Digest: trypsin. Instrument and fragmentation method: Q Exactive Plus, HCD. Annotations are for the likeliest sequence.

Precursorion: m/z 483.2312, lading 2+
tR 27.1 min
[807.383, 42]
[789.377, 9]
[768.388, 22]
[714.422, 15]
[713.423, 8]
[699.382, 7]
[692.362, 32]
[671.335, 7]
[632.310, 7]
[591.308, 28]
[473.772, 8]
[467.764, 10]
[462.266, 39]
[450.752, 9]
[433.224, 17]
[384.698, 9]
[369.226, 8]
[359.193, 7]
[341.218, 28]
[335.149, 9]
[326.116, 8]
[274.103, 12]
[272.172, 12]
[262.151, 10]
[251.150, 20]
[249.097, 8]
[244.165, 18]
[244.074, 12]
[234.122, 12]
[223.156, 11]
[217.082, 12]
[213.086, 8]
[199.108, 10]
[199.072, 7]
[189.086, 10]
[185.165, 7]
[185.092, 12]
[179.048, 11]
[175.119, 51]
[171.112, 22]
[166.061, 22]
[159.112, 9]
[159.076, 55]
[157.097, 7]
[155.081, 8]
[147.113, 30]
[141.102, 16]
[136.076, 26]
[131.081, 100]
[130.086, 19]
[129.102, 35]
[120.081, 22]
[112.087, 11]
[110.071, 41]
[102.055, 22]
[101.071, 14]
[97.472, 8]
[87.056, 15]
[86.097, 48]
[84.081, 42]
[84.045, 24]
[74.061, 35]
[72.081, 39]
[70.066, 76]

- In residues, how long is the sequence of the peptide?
  Residue count: 9.

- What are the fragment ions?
  175.119 is y1, 262.151 is y2, 462.266 is y4, 591.308 is y5, 692.362 is y6, 807.383 is y7, 159.076 is b2, 274.103 is b3, 789.377 is y7-H2O, 131.081 is a2, 74.061 is Imm-T, 86.097 is Imm-L/I, 112.087 is Imm-R-NH3

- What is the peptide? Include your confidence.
  SADTQ[Deamidated]SISR, 99%

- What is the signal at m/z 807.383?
  mz=807.383; ion=y7; description=the last 7 residues (DTQSISR), charge 1+